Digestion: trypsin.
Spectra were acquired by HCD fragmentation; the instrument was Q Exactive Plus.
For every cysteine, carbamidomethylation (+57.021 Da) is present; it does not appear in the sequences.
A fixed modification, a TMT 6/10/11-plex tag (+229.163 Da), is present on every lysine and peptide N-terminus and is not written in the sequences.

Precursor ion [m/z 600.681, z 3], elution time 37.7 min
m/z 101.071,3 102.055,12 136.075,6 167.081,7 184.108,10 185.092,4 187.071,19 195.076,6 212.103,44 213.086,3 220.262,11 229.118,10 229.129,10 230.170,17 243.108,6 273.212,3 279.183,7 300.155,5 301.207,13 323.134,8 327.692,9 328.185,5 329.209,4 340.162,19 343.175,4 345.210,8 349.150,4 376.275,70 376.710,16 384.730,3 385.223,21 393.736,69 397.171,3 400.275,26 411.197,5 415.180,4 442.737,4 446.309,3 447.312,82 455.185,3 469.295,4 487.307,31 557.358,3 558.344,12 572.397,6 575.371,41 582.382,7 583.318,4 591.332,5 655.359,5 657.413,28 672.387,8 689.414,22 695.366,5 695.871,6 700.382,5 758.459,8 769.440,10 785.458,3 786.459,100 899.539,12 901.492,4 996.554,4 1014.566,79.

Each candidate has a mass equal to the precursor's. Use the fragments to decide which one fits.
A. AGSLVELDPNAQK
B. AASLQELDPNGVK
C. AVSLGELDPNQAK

Answer: C
Counting the matched b and y ions gives 12 for A, 2 for B and 14 for C.

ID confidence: 0.99
Peak assignments: 786.459 is b6 | 447.312 is y2 | 1014.566 is b8 | 376.275 is y1 | 393.736 is y5^2 | 212.103 is int(PN) | 575.371 is y3 | 487.307 is b3 | 657.413 is b5 | 400.275 is b2 | 689.414 is y4 | 385.223 is y5-NH3^2 | 187.071 is int(GE) | 340.162 is int(PNQ) | 230.170 is cleaved tag | 301.207 is b1 | 899.539 is b7 | 102.055 is imm E | 558.344 is y3-NH3 | 769.440 is y5-NH3 | 229.118 is int(LD) | 184.108 is int(PN-CO) | 672.387 is y4-NH3 | 345.210 is y4^2 | 758.459 is a6 | 582.382 is b4-H2O | 243.108 is int(NQ) | 411.197 is int(PNQA) | 300.155 is int(LGE) | 185.092 is int(DP-CO) | 469.295 is b3-H2O | 901.492 is y6 | 415.180 is int(GELD) | 996.554 is b8-H2O | 442.737 is y6-NH3^2 | 213.086 is int(DP) | 273.212 is a1 | 455.185 is int(DPNQ) | 557.358 is y3-H2O | 101.071 is imm Q